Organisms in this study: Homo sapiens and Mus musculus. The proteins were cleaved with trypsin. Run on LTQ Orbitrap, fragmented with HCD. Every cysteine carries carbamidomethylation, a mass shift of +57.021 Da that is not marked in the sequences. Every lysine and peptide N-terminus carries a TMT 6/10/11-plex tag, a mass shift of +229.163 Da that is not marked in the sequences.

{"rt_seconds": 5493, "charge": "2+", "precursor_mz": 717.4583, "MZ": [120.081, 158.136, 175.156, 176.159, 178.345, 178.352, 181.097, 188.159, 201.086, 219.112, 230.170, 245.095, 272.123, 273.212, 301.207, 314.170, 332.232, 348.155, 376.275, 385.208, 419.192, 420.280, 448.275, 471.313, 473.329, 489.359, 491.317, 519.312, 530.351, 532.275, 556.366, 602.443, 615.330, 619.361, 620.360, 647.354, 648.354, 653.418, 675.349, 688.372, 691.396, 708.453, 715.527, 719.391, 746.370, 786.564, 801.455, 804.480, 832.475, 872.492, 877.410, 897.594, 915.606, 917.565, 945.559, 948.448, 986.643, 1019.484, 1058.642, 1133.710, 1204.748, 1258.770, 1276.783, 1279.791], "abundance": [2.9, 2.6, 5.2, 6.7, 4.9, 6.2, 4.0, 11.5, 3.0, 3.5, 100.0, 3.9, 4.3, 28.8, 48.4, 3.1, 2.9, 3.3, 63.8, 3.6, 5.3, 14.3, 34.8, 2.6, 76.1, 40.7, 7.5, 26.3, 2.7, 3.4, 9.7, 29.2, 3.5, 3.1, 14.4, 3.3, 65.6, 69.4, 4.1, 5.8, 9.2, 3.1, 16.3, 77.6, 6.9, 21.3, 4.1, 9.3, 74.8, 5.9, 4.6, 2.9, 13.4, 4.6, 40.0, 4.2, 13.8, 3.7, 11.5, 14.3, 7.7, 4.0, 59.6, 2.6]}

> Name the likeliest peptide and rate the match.
1. AFAEALLLK | confident, 99%

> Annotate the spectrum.
immonium F	120.081
int AE	201.086
int FA	219.112
intact tag	230.170
int AEA	272.123
a1	273.212
b1	301.207
int EAL	314.170
int FAE	348.155
y1	376.275
int AEAL	385.208
int FAEA	419.192
a2	420.280
b2	448.275
y2	489.359
a3	491.317
b3	519.312
y3	602.443
a4	620.360
b4	648.354
a5	691.396
prec-H2O(2+)	708.453
y4	715.527
b5	719.391
y5	786.564
a6	804.480
b6	832.475
y6-H2O	897.594
y6	915.606
a7	917.565
b7	945.559
y7	986.643
b8	1058.642
y8	1133.710

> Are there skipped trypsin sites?
There are none.

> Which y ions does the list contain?
y1, y2, y3, y4, y5, y6, y7 and y8.

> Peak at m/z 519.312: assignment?
Ion: b3. m/z: 519.312. Corresponds to the first 3 residues (AFA), charge 1+.